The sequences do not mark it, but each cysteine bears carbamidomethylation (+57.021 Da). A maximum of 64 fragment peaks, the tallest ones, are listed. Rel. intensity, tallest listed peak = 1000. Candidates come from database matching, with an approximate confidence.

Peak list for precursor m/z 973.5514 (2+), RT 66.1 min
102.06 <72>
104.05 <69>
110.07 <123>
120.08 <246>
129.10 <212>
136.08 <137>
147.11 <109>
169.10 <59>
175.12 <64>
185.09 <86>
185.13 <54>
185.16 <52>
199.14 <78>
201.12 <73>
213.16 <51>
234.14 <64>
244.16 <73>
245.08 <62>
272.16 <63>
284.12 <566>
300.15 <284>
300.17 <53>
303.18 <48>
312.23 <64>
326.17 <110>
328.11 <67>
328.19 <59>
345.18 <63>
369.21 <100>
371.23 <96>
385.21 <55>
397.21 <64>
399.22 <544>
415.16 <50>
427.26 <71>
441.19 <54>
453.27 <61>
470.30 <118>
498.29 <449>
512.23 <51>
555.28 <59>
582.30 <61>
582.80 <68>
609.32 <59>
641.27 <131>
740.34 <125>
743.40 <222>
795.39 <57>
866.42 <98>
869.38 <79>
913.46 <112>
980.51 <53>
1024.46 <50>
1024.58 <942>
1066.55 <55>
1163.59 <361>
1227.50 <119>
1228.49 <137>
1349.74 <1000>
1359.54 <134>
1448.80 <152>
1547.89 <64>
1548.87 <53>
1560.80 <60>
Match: ADLVVVPLDPALPITEQR
Reliability: highly likely
Other possibilities: none close
PTMs: none
Calculated mass: 1945.0884 Da
Mass error: -0.1 ppm
Protein: Probable fatty-acid-CoA ligase FadD7 (Fatty-acid-CoA synthetase) (Fatty-acid-CoA synthase) (fadD7, O07169)
Species: Mycobacterium tuberculosis
Observed mass: 1945.088 Da
Order not shown by the fragments: A1-L3, P7-D9, P10-L12, P13-E16
What each peak is: 1349.74: y12; 1024.58: y9; 284.12: int. DPA; 399.22: b4; 498.29: b5; 300.15: b3; 743.40: y6; 1448.80: y13; 470.30: a5; 326.17: int. PLD; 371.23: a4; 199.14: int. VV; 102.06: Imm-E; 427.26: int. DLVV; 397.21: int. LDPA; 1547.89: y14; 175.12: y1; 312.23: int. LVV; 272.16: a3; 169.10: int. PA; 328.19: int. DLV; 185.13: int. AL; 185.16: int. LV-CO; 213.16: int. LV; 303.18: y2

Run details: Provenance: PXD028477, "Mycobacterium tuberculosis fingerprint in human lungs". The study's record names Homo sapiens and Mycobacterium tuberculosis H37Rv. Conditions of this sample: material: exhaled breath condensate; extract: total protein, trypsin digest. Proteolysis was carried out with trypsin. Note that the instrument was Q Exactive HF-X.